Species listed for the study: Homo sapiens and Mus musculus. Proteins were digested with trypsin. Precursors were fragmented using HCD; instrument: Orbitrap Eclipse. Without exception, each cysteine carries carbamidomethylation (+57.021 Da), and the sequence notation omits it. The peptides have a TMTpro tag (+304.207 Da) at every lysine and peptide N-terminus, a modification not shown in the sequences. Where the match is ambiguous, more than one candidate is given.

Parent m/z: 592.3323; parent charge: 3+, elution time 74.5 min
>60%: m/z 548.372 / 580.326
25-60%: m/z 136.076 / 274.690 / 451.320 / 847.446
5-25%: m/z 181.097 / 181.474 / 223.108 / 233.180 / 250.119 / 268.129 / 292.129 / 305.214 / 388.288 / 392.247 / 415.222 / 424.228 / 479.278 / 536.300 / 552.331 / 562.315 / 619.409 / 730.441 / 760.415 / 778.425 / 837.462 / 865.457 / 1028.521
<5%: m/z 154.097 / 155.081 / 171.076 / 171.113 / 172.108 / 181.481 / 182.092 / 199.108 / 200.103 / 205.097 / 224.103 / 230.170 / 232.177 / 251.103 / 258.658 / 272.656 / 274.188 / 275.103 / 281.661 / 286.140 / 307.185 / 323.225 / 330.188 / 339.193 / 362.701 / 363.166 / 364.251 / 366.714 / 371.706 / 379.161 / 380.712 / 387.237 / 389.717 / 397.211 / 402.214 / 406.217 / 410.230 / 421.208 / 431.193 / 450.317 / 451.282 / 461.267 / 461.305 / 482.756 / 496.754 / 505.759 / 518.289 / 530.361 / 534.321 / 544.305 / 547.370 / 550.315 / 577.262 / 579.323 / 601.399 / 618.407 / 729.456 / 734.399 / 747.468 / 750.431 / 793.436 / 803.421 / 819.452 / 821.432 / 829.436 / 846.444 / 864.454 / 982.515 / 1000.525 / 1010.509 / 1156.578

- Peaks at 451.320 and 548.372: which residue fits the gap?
  They sit 97.052 apart, and that matches proline (P) (residue mass 97.053).

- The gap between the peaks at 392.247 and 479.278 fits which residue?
  The residue matching the gap of 87.031 is serine (S), residue mass 87.032.

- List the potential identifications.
  SSTPTSYQAPK
Probability correct: 0.99

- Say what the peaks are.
  548.37 [y2+], 580.33 [b3+], 136.08 [immonium Y], 451.32 [y1+], 847.45 [b6-H2O+], 274.69 [y2++], 865.46 [b6+], 562.32 [b3-H2O+], 619.41 [y3+], 778.43 [b5+], 479.28 [b2+], 223.11 [int(SY-CO)], 552.33 [a3+], 181.10 [int(TP-H2O)], 392.25 [b1+], 305.21 [tag ion], 760.42 [b5-H2O+], 292.13 [int(YQ)], 268.13 [int(STP-H2O)], 837.46 [a6+], 1028.52 [b7+], 730.44 [y4-NH3+], 1010.51 [b7-H2O+], 1000.53 [a7+], 461.27 [b2-H2O+], 251.10 [int(SY)], 750.43 [a5+], 199.11 [int(TP)], 171.11 [int(TP-CO)], 172.11 [int(QA-CO)], 200.10 [int(QA)], 747.47 [y4+], 1156.58 [b8+], 577.26 [int(PTSYQ)], 379.16 [int(SYQ)], 729.46 [y4-H2O+], 451.28 [a2+], 601.40 [y3-H2O+], 286.14 [int(STP)], 364.25 [a1+], 530.36 [y2-H2O+], 363.17 [int(YQA)]

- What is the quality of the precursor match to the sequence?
  Error -0.4 ppm vs. calculated m/z 592.3325.

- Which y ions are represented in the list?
  y1, y2, y3 and y4.

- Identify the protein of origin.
  Actin-binding LIM protein 3 (ABLIM3, O94929, Homo sapiens), residues 419 to 429 (other genes whose proteins hold it: 1).